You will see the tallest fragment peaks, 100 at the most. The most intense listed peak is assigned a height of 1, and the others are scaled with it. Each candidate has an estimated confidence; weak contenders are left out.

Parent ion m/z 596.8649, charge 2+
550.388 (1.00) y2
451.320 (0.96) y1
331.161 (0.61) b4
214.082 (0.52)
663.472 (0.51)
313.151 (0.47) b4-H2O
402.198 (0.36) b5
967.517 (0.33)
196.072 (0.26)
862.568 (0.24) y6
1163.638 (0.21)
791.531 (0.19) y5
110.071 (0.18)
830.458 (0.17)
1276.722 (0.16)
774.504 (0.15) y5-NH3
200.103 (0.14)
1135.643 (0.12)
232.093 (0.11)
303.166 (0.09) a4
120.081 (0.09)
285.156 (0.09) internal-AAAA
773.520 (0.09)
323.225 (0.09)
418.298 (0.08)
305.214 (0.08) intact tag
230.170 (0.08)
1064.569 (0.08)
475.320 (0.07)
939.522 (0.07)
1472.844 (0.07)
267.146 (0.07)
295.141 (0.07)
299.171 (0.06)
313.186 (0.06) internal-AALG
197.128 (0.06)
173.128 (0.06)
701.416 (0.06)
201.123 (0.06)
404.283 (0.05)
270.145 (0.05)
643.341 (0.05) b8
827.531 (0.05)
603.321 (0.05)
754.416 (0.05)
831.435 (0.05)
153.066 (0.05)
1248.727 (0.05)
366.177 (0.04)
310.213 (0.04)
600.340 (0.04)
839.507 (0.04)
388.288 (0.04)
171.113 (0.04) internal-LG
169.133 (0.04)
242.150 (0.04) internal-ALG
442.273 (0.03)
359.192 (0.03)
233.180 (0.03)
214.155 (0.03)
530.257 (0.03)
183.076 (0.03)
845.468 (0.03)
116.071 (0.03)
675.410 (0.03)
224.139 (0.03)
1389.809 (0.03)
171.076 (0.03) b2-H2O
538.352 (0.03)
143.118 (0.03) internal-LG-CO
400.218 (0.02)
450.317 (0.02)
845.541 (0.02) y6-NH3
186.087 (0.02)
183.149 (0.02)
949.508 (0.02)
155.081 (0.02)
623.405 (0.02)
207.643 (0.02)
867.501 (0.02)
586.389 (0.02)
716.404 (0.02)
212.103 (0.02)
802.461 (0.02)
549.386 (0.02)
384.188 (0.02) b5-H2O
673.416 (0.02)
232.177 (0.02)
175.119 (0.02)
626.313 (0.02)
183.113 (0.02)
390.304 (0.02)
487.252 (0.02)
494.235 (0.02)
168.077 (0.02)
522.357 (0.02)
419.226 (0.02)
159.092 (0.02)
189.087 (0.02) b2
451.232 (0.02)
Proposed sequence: TSAAAALGVK[TMTpro] (0.50); or TSAAAAGLVK[TMTpro] (0.45)
The peaks leave doubt about the order of one residue pair.
Precursor neutral mass: 1191.715 Da

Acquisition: This sample is of Rattus norvegicus origin. The sample: material: hippocampus; time: young adult (8 weeks old at start); tmt mix: ethanol gavage and water gavage rats; fraction: 23. The digest was prepared with trypsin. For these measurements the instrument was Q Exactive HF.